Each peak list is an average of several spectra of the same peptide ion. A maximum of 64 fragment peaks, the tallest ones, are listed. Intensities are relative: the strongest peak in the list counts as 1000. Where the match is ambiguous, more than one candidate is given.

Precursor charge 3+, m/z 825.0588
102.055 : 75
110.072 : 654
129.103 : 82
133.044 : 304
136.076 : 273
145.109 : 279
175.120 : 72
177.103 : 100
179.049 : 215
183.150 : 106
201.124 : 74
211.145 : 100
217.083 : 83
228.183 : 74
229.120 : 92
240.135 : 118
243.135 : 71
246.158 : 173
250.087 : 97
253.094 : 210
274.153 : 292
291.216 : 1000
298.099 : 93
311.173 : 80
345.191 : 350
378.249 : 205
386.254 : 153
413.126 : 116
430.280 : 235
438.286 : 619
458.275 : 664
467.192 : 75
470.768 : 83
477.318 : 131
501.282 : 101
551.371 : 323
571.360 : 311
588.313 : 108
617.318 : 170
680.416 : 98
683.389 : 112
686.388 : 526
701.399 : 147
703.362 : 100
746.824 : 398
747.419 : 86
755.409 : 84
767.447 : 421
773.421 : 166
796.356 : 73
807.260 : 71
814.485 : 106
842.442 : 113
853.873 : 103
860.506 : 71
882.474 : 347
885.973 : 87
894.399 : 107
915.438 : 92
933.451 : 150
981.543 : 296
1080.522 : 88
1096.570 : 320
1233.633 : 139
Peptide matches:
1. (itraq4)-EALLDSC(cam)FC(cam)HDVDSELFK(itraq4): almost certain
Share of listed intensity explained: 76% | Residues the ladder does not order: none
Identified fragments:
E immonium: 102.055
H immonium: 110.072
C(cam) immonium: 133.044
cleaved tag: 145.109
int(LD-CO): 201.124
int(SE): 217.083
int(LD): 229.120
int(EL): 243.135
a1: 246.158
int(HD): 253.094
b1: 274.153
y1: 291.216
int(C(cam)H): 298.099
b2: 345.191
int(C(cam)HD): 413.126
a3: 430.280
y2: 438.286
b3: 458.275
int(HDVD): 467.192
y3: 551.371
b4: 571.360
y9^2+: 617.318
y4: 680.416
b5: 686.388
b11^2+: 746.824
b6-H2O: 755.409
y5: 767.447
b6: 773.421
b12^2+: 796.356
b13^2+: 853.873
y6: 882.474
y13^2+: 894.399
b7-H2O: 915.438
b7: 933.451
y7: 981.543
b8: 1080.522
y8: 1096.570
y9: 1233.633

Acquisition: Organism: Plasmodium falciparum. Fragmentation was done with HCD.